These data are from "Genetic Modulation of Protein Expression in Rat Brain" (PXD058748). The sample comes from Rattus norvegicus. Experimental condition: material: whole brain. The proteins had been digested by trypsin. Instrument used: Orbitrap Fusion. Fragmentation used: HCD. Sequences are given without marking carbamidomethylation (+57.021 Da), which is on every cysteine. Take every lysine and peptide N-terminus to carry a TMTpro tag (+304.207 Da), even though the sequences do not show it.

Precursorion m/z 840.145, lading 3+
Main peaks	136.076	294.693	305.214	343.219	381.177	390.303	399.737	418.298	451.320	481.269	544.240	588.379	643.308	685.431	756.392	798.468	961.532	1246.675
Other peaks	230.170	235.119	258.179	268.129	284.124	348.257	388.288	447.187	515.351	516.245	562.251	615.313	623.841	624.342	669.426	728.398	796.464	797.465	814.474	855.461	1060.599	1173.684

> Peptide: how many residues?
17 residues long.

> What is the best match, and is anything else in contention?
{"LPPGEYVLVPSTFEPHK": "probable"}

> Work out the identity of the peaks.
y1 451.320; y2 588.379; y2(2+) 294.693; y3 685.431; y3(2+) 343.219; y4 814.474; y8 1246.675; y8(2+) 623.841; b1 418.298; b2 515.351; b4 669.426; b5 798.468; b6 961.532; b7 1060.599; b8 1173.684; y4-18 796.464; a1 390.303; int. PH 235.119; int. PGE 284.124; int. PPGE 381.177; int. PGEY 447.187; int. PPGEY 544.240; int. PSTFE 562.251; int. PPGEYV 643.308; imm. Y 136.076; tag ion 305.214; y8(2+) isotope 624.342